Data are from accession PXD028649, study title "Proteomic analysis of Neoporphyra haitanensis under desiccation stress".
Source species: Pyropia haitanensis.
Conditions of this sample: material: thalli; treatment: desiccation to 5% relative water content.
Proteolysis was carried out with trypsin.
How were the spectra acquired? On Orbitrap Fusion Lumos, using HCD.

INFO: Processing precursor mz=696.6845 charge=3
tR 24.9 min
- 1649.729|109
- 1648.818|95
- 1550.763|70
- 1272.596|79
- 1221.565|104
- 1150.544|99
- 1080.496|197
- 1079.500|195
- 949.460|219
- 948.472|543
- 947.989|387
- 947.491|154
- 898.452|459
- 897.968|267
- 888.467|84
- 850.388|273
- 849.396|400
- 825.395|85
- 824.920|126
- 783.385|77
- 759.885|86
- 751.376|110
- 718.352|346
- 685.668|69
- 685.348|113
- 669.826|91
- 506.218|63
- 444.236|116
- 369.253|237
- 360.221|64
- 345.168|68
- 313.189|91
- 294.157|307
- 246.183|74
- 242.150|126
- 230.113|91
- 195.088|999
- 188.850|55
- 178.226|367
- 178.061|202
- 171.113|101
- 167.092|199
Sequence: GHVFEEVQRPGTPMYNVK, probable
Modifications: none
Error: +2.8 ppm
Bonds covered: 7 of 17
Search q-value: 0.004
What each peak is:
mz,ion
167.092,a2
195.088,b2
246.183,y2
294.157,b3
360.221,y3
751.376,y6
759.885,y13(2+)
783.385,b14(2+)
947.491,y16(2+)